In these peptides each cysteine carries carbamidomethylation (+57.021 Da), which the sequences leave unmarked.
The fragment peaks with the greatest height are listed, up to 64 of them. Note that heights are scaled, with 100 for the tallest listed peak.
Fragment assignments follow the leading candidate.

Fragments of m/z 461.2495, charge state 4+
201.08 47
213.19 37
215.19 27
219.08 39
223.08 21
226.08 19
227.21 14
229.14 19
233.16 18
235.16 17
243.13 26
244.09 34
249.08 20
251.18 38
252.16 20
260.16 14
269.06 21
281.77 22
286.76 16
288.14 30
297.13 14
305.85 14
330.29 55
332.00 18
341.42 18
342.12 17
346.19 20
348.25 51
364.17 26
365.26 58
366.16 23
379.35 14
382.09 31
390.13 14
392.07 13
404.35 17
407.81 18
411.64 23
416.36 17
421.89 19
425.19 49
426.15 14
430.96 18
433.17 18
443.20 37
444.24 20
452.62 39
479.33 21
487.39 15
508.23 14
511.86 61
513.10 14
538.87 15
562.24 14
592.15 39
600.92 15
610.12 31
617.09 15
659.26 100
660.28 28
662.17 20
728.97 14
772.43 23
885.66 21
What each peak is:
288.14: y2
425.19: y3
213.19: y3^2+
562.24: y4
281.77: y4^2+
659.26: y5
330.29: y5^2+
772.43: y6
443.20: y7^2+
511.86: y8^2+
617.09: y10^2+
229.14: b2
610.12: b5
479.33: b8^2+
201.08: a2
592.15: b10^2+ or b5-18
426.15: y3 isotope
660.28: y5 isotope
Best hit: PMHEDPLHLIPHHLR
Chance of being right: 90%
Lower-ranked matches: none close
Calculated monoisotopic mass: 1840.9519 Da; Mass error: +9.2 ppm; Bond coverage: 9 of 14; Source protein: ATP-dependent protease PrkA (prkA, P39134); Residues: 137-151; Species: Bacillus subtilis; Measured neutral mass: 1840.969 Da; Termini: one end was not made by the enzyme; Residues the ladder does not order: P1-M2, H3-D5, P6-L7, L14-R15

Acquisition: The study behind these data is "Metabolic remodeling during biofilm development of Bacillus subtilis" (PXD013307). The origin of the sample is Bacillus subtilis subsp. subtilis NCIB 3610 = ATCC 6051 = DSM 10. The sample: strain: NCIB 3610; material: pellicle biofilm cells; time: 32 h. Cleavage enzyme: trypsin. Fragmentation was carried out by HCD. Expect fragment mass errors of up to 0.5 m/z.